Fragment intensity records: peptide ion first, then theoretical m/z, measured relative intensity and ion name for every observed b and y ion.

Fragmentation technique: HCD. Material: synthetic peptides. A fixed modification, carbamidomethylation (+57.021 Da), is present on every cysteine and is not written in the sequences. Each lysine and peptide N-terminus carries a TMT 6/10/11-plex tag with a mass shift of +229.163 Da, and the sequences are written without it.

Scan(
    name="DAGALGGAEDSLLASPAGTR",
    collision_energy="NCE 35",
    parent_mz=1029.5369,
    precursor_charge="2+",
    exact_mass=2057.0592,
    ions=[(175.119, 0.19, "y1"), (276.167, 0.02, "y2"), (333.188, 0.06, "y3"), (345.197, 0.60, "b1"), (404.225, 0.03, "y4"), (416.234, 0.25, "b2"), (473.256, 0.45, "b3"), (501.278, 0.31, "y5"), (544.293, 0.80, "b4"), (588.310, 0.22, "y6"), (657.377, 0.46, "b5"), (659.347, 0.20, "y7"), (714.398, 0.21, "b6"), (771.420, 0.18, "b7"), (772.431, 0.17, "y8"), (842.457, 0.17, "b8"), (885.515, 0.08, "y9"), (971.500, 0.12, "b9"), (972.547, 1.00, "y10"), (1086.526, 0.40, "b10"), (1087.574, 0.27, "y11"), (1173.558, 0.21, "b11"), (1216.617, 0.10, "y12"), (1286.643, 0.20, "b12"), (1287.654, 0.15, "y13"), (1344.675, 0.19, "y14"), (1399.727, 0.16, "b13"), (1401.697, 0.57, "y15"), (1470.764, 0.12, "b14"), (1514.781, 0.26, "y16"), (1557.796, 0.06, "b15"), (1585.818, 0.10, "y17"), (1642.839, 0.20, "y18"), (1713.877, 0.36, "y19")]
)

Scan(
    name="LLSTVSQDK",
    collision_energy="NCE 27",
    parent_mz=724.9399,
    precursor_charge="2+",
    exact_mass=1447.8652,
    ions=[(343.254, 0.56, "b1"), (376.276, 1.00, "y1"), (456.338, 0.41, "b2"), (491.303, 0.12, "y2"), (543.370, 0.26, "b3"), (619.361, 0.11, "y3"), (644.418, 0.15, "b4"), (706.393, 0.47, "y4"), (743.486, 0.27, "b5"), (805.462, 0.17, "y5"), (830.518, 0.08, "b6"), (906.509, 0.17, "y6"), (958.577, 0.06, "b7"), (993.541, 0.37, "y7"), (1073.604, 0.54, "b8"), (1106.625, 0.32, "y8")]
)

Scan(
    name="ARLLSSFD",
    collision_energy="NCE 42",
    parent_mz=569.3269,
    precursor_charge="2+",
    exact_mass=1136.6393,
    ions=[(134.045, 0.25, "y1"), (281.113, 1.00, "y2"), (301.207, 0.38, "b1"), (342.242, 0.25, "b4^2"), (385.758, 0.50, "b5^2"), (429.274, 0.66, "b6^2"), (455.177, 0.06, "y4"), (457.308, 0.25, "b2"), (502.808, 0.25, "b7^2"), (683.477, 0.09, "b4"), (770.509, 0.16, "b5"), (837.446, 0.06, "y7"), (857.541, 0.25, "b6")]
)

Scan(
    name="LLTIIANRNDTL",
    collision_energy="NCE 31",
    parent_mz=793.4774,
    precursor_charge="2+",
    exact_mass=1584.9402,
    ions=[(233.150, 0.04, "y2"), (343.254, 0.46, "b1"), (456.338, 0.31, "b2"), (557.386, 0.20, "b3"), (562.871, 0.18, "b8^2"), (618.321, 0.04, "y5"), (619.893, 0.08, "b9^2"), (670.470, 0.24, "b4"), (677.406, 1.00, "b10^2"), (727.930, 0.22, "b11^2"), (732.363, 0.04, "y6"), (783.554, 0.20, "b5"), (803.401, 0.11, "y7"), (854.591, 0.12, "b6"), (916.485, 0.11, "y8"), (968.634, 0.03, "b7"), (1029.569, 0.09, "y9"), (1130.616, 0.22, "y10"), (1243.700, 0.22, "y11")]
)

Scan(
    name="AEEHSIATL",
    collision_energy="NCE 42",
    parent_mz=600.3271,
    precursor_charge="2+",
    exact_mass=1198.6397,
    ions=[(132.102, 0.02, "y1"), (233.150, 0.07, "y2"), (301.207, 0.03, "b1"), (348.679, 1.00, "b4^2"), (392.195, 0.68, "b5^2"), (430.250, 0.14, "b2"), (448.737, 0.02, "b6^2"), (484.256, 0.02, "b7^2"), (559.292, 0.43, "b3"), (696.351, 0.06, "b4"), (783.383, 0.04, "b5")]
)

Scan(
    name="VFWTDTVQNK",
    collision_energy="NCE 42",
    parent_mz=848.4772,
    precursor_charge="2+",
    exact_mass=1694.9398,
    ions=[(329.239, 1.00, "b1"), (376.276, 0.37, "y1"), (476.307, 0.51, "b2"), (490.319, 0.25, "y2"), (618.377, 0.21, "y3"), (662.386, 0.11, "b3"), (717.446, 0.06, "y4"), (763.434, 0.04, "b4"), (818.493, 0.08, "y5"), (878.461, 0.15, "b5"), (933.520, 0.03, "y6"), (979.509, 0.04, "b6"), (1034.568, 0.03, "y7"), (1078.577, 0.01, "b7"), (1220.647, 0.02, "y8")]
)

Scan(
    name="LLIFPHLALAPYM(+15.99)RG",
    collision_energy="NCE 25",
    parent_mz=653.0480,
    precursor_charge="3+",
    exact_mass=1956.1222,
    ions=[(343.254, 0.02, "b1"), (475.805, 1.00, "b6^2"), (532.347, 0.65, "b7^2"), (567.865, 0.87, "b8^2"), (569.422, 0.07, "b3"), (621.327, 0.10, "y11^2"), (624.408, 0.58, "b9^2"), (639.292, 0.52, "y5"), (659.926, 0.54, "b10^2"), (710.329, 0.31, "y6"), (716.491, 0.32, "b4"), (813.544, 0.02, "b5"), (823.413, 0.28, "y7"), (894.450, 0.41, "y8"), (1007.534, 0.18, "y9")]
)

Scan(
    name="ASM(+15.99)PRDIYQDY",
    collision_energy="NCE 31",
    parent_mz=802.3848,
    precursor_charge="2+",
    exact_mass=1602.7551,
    ions=[(182.081, 0.13, "y1"), (297.108, 0.10, "y2"), (301.207, 0.33, "b1"), (388.239, 0.13, "b2"), (394.718, 0.07, "b5^2"), (425.167, 0.07, "y3"), (452.231, 0.27, "b6^2"), (508.773, 0.07, "b7^2"), (535.275, 0.23, "b3"), (588.230, 0.07, "y4"), (590.305, 0.10, "b8^2"), (654.334, 0.23, "b9^2"), (711.848, 1.00, "b10^2"), (1069.495, 0.50, "y8"), (1179.603, 0.07, "b8"), (1303.562, 0.10, "y10")]
)

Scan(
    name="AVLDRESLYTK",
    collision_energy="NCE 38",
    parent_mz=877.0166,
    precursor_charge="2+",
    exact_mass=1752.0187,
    ions=[(301.207, 0.47, "b1"), (376.276, 0.67, "y1"), (400.276, 0.47, "b2"), (477.323, 0.40, "y2"), (513.360, 0.20, "b3"), (563.327, 1.00, "y7^2"), (628.387, 0.60, "b4"), (640.387, 0.33, "y3"), (753.471, 0.07, "y4"), (784.488, 0.13, "b5"), (840.503, 0.20, "y5"), (913.530, 0.07, "b6"), (969.545, 0.27, "y6"), (1125.646, 0.13, "y7")]
)

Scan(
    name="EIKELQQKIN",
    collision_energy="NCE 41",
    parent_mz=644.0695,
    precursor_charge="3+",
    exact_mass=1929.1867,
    ions=[(133.061, 0.05, "y1"), (246.145, 0.08, "y2"), (359.213, 0.86, "b1"), (415.281, 0.27, "b3^2"), (472.297, 0.35, "b2"), (479.802, 0.81, "b4^2"), (536.344, 0.38, "b5^2"), (600.374, 1.00, "b6^2"), (603.403, 0.41, "y3"), (664.403, 0.70, "b7^2"), (729.956, 0.16, "y8^2"), (731.461, 0.38, "y4"), (829.555, 0.27, "b3"), (843.032, 0.16, "b8^2"), (859.520, 0.27, "y5"), (958.597, 0.35, "b4"), (972.604, 0.16, "y6"), (1071.681, 0.19, "b5"), (1101.646, 0.24, "y7"), (1199.740, 0.16, "b6"), (1327.799, 0.16, "b7")]
)

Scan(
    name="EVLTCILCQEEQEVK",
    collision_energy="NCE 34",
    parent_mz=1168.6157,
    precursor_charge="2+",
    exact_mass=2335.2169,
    ions=[(359.213, 0.87, "b1"), (376.276, 1.00, "y1"), (458.281, 0.88, "b2"), (475.344, 0.50, "y2"), (571.365, 0.74, "b3"), (604.387, 0.32, "y3"), (672.413, 0.47, "b4"), (732.445, 0.33, "y4"), (832.444, 0.69, "b5"), (861.488, 0.31, "y5"), (945.528, 0.64, "b6"), (990.531, 0.26, "y6"), (1058.612, 0.54, "b7"), (1118.589, 0.21, "y7"), (1218.642, 0.18, "b8"), (1278.620, 0.50, "y8"), (1346.701, 0.14, "b9"), (1391.704, 0.42, "y9"), (1475.744, 0.16, "b10"), (1504.788, 0.16, "y10"), (1604.786, 0.10, "b11"), (1664.818, 0.19, "y11"), (1732.845, 0.05, "b12"), (1765.866, 0.17, "y12"), (1861.887, 0.10, "b13"), (1878.950, 0.12, "y13"), (1960.956, 0.05, "b14"), (1978.019, 0.06, "y14")]
)

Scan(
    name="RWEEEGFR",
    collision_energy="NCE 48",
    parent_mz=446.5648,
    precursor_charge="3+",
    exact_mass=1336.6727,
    ions=[(161.597, 0.01, "y2^2"), (175.119, 1.00, "y1"), (193.639, 0.22, "b1^2"), (286.679, 0.02, "b2^2"), (322.187, 0.11, "y2"), (351.200, 0.24, "b3^2"), (379.209, 0.57, "y3"), (386.271, 0.13, "b1"), (415.722, 0.22, "b4^2"), (480.243, 0.10, "b5^2"), (508.251, 0.24, "y4"), (508.754, 0.06, "b6^2"), (572.351, 0.02, "b2"), (637.294, 0.10, "y5"), (766.337, 0.07, "y6"), (830.436, 0.02, "b4"), (952.416, 0.04, "y7")]
)

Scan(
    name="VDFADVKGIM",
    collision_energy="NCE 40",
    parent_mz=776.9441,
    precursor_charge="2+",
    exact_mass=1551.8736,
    ions=[(329.239, 0.32, "b1"), (444.266, 0.87, "b2"), (591.334, 0.21, "b3"), (617.366, 0.16, "b7^2"), (645.877, 0.25, "b8^2"), (662.371, 0.14, "b4"), (677.422, 0.27, "y4"), (702.419, 0.08, "b9^2"), (776.490, 0.33, "y5"), (777.398, 1.00, "b5"), (876.466, 0.22, "b6"), (891.517, 0.11, "y6"), (962.554, 0.11, "y7"), (1109.623, 0.09, "y8"), (1224.650, 0.09, "y9")]
)